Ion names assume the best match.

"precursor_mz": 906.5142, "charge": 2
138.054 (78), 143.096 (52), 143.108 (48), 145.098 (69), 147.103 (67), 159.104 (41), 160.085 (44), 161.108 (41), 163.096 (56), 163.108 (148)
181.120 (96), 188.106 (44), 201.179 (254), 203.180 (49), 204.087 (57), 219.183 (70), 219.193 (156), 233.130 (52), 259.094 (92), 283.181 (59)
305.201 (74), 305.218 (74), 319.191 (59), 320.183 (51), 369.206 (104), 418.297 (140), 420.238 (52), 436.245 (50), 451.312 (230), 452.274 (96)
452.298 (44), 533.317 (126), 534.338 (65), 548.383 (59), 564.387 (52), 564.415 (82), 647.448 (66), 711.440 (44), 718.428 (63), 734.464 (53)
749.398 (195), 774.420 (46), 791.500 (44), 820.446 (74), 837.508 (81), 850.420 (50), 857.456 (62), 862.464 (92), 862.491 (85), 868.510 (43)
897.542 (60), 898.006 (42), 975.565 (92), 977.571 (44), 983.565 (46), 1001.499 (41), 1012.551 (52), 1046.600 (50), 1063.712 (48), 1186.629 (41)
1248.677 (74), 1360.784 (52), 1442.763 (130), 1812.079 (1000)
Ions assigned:
451.312  y1 +K[+304.2054]
837.508  y5
418.297  b1 +[+304.2054]-L
533.317  b2 +D
749.398  b4 +TD
862.491  b5 +L
975.565  b6 +I
1046.600  b7 +A
1248.677  b9 +SD
897.542  parent-H2O^2
898.006  parent-NH3^2
Plausible peptides:
1. [+304.2054]-LDTDLIASDLK[+304.2054] [99%]
Modified residues: an iTRAQ 8-plex tag on the N-terminus and an iTRAQ 8-plex tag on K11; Molecular formula: C66[13C]14H138N18[15N]2O26; Matched intensity: 21%; Source protein: Pyruvate, phosphate dikinase (Ahy_B01g055796, A0A445AX60); Location: 173-183; Species: Arachis hypogaea; Measured neutral mass: 1811.014 Da

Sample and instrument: The sample under study is from Arachis hypogaea. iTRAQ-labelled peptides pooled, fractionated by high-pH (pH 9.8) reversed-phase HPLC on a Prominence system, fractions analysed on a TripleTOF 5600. Experimental condition: run type: fraction series; material: shell; extract: high-pH reversed-phase peptide fraction; itraq channels: mixed treatment conditions. The protease used was trypsin. Spectra were acquired on TripleTOF 5600.